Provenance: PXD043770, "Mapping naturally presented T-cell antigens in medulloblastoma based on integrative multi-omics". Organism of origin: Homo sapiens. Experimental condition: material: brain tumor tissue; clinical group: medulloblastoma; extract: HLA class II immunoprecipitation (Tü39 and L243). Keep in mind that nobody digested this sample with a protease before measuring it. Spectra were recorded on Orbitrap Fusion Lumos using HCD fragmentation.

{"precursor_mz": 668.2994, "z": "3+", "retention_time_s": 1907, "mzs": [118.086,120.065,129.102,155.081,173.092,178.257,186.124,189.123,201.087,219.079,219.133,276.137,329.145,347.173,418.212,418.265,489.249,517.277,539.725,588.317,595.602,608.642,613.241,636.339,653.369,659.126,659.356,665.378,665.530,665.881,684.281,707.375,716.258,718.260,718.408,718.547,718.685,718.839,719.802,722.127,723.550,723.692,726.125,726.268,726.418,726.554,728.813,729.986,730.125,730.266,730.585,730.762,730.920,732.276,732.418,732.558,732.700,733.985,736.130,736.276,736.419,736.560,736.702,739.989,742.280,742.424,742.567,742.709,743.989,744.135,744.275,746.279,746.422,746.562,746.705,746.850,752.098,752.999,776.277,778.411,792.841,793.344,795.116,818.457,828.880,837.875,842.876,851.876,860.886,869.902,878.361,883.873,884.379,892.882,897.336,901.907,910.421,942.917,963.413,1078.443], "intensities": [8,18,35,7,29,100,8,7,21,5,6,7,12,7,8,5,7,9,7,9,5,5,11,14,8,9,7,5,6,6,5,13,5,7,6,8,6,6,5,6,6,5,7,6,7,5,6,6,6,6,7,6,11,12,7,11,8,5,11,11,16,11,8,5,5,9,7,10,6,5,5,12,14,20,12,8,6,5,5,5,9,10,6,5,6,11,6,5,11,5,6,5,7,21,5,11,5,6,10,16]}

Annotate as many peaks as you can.
y1 +T 120.065
y2 +V 219.133
y4 +KA 418.265
y7 +SAM 707.375
y8 +A 778.411
y15^2 837.875
y16^2 +Q 901.907
b2 +AE 201.087
b3 +Q 329.145
b8 963.413
b9 +D 1078.443
b9^2 539.725
b10^2 +M[Oxidation] 613.241
b16^2 892.882
y16-CH4SO^2 869.902
b16-H2O^2 883.873
a2 173.092
SAMK internal 418.212
b16-H2O^2+i 884.379

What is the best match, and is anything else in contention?
* AEQAERYDDM[Oxidation]ASAMKAVT	probable
* AEQAERYDDMASAM[Oxidation]KAVT	outside chance
The fragments leave the site open.

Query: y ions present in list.
y1, y2, y4, y7, y8, y15 and y16.

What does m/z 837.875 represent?
It is y15^2 at m/z 837.875: the last 15 residues (AERYDDMASAMKAVT), charge 2+.

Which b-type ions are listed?
b2, b3, b8, b9, b10 and b16.

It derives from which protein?
14-3-3 protein eta (YWHAH, Q04917), residues 14 to 31.